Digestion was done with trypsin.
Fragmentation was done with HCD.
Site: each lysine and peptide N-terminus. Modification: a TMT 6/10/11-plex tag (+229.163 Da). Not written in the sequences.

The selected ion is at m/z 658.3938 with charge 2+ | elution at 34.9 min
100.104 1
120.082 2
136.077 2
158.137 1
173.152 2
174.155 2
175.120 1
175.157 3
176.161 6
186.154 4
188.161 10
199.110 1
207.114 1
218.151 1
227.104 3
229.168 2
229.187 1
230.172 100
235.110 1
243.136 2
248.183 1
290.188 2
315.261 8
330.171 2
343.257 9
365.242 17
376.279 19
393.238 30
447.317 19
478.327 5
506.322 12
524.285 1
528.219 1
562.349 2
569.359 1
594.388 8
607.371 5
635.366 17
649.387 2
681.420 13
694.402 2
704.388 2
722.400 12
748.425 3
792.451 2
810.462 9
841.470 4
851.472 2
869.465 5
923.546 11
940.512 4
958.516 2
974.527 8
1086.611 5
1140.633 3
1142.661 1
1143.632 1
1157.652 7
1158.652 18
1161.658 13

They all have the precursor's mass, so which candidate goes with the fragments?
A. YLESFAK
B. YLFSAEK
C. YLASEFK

YLESFAK, listed as A.

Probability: 99%
Peak labels:
- 120.08: imm F
- 136.08: imm Y
- 207.11: int SF-CO
- 230.17: intact tag
- 235.11: int SF
- 243.14: int LE
- 330.17: int LES
- 365.24: a1+
- 376.28: y1+
- 393.24: b1+
- 447.32: y2+
- 478.33: a2+
- 506.32: b2+
- 594.39: y3+
- 607.37: a3+
- 635.37: b3+
- 649.39: prec-H2O++
- 681.42: y4+
- 694.40: a4+
- 704.39: b4-H2O+
- 722.40: b4+
- 792.45: y5-H2O+
- 810.46: y5+
- 841.47: a5+
- 869.47: b5+
- 923.55: y6+
- 940.51: b6+